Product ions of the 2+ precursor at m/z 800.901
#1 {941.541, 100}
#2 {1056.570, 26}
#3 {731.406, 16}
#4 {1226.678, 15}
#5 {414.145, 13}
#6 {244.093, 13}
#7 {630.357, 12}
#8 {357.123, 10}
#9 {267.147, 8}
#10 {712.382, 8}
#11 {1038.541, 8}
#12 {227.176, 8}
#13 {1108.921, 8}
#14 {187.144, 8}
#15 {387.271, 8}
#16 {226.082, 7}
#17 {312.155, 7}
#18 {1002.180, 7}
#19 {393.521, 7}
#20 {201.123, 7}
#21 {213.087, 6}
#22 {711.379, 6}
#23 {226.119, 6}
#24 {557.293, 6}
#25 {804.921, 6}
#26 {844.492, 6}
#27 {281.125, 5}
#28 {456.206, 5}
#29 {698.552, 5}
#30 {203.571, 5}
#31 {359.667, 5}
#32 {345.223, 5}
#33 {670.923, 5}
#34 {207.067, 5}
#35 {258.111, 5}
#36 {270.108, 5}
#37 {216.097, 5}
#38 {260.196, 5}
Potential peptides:
#1 ENMGIDPLTGGEVLR - 0.99
Mods: none
Elemental formula: C67H113N19O24S
Monoisotopic mass: 1599.7927 Da
Share of listed intensity explained: 60%
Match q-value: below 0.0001
From protein: CobN protein, putative (CT0418, Q8KFA9)
Residues: 335-349
Measured neutral mass: 1599.787 Da
Peaks accounted for:
- 213.09: internal DP
- 216.10: a(2)
- 226.08: b(2)-H2O
- 244.09: b(2)
- 357.12: b(3)-H2O
- 387.27: y(3)
- 414.15: b(4)-H2O
- 630.36: y(6)
- 731.41: y(7)
- 844.49: y(8)
- 941.54: y(9)
- 1056.57: y(10)
- 1226.68: y(12)

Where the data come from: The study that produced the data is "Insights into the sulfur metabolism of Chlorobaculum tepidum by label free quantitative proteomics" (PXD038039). The sample was sourced from Chlorobaculum tepidum TLS. The sample: material: whole cell lysate; time: 20 hours post incubation. Digestion was done with trypsin. Method used for fragmentation: HCD.